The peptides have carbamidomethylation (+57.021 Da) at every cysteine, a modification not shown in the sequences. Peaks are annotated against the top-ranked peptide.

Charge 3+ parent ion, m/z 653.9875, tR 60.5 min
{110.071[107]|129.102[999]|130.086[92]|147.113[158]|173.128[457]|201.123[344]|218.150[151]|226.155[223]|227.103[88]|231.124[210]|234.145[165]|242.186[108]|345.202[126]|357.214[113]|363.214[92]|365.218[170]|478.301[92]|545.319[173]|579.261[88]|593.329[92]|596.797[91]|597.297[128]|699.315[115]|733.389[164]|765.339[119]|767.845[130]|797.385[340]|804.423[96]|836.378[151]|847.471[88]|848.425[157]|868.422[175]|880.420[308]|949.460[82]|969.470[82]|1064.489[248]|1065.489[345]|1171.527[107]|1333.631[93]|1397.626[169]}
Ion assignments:
  129.102 y1-H2O
  173.128 a2
  201.123 b2
  797.385 y7
  880.420 y16 2+
  226.155 int PK
  868.422 y8
  545.319 b5-H2O
  365.218 y3
  1397.626 y13
  733.389 y7-CH4SO
  147.113 y1
  848.425 y16-CH4SO 2+
  218.150 y2
  767.845 y14 2+
  699.315 y13 2+
  110.071 imm H
  1171.527 y11
  804.423 y8-CH4SO
  1333.631 y13-CH4SO
  478.301 y4
  130.086 y1-NH3
  593.329 y5
  363.214 int PKH
  227.103 int PE
  969.470 y9
Potential peptides:
1) LSPKHPESN[+0.9840]TAGM[+15.9949]DIFAK: 0.95
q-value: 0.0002
Species: Homo sapiens
Order not shown by the fragments: L1-S2, P3-K4, P6-E7, S8-N9, G12-M13

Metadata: Biological source: Homo sapiens. Conditions of this sample: material: brain; extract: sarkosyl-insoluble fraction; clinical group: Parkinson's disease; method: label-free LC-MS/MS, Q Exactive Plus. The peptides result from digestion with trypsin. Method used for fragmentation: HCD.